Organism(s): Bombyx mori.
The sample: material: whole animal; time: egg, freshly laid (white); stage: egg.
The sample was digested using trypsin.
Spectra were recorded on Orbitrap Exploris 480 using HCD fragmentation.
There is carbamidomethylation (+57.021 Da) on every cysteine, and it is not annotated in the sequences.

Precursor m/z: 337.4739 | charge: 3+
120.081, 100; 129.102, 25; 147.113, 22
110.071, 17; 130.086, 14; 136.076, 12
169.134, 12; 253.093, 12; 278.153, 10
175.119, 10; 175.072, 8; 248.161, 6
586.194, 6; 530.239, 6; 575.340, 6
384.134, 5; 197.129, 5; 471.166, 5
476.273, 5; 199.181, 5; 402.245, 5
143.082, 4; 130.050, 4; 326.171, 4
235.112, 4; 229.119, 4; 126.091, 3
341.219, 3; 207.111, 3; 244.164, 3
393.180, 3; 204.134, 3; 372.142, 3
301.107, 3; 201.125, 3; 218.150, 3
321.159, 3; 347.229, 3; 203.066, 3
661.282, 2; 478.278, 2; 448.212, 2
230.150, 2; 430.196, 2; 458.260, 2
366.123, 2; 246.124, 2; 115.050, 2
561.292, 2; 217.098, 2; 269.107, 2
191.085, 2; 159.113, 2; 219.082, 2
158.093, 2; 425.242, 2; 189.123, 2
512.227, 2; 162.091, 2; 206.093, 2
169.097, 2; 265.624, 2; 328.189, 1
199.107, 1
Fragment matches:
147.113 y1 +K
278.153 y2 +M
393.180 y3 +D
530.239 y4 +H
265.624 y4++
661.282 y5 +M
129.102 y1-H2O
130.086 y1-NH3
512.227 y4-H2O
175.072 internal-DS-CO
203.066 internal-DS
253.093 internal-HD
269.107 internal-MH
384.134 internal-MHD
471.166 internal-DSMH
110.071 imm H
120.081 imm F
Likeliest peptide: FDSMHDMK
Est. probability: 99%
Alternative assignments: none
Elemental formula: C42H63N11O14S2 | Theoretical neutral mass: 1009.3997 Da | Matched intensity: 59% | Backbone bonds with an ion: 5 of 7 | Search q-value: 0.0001 | Measured neutral mass: 1009.400 Da | Order not shown by the fragments: F1-S3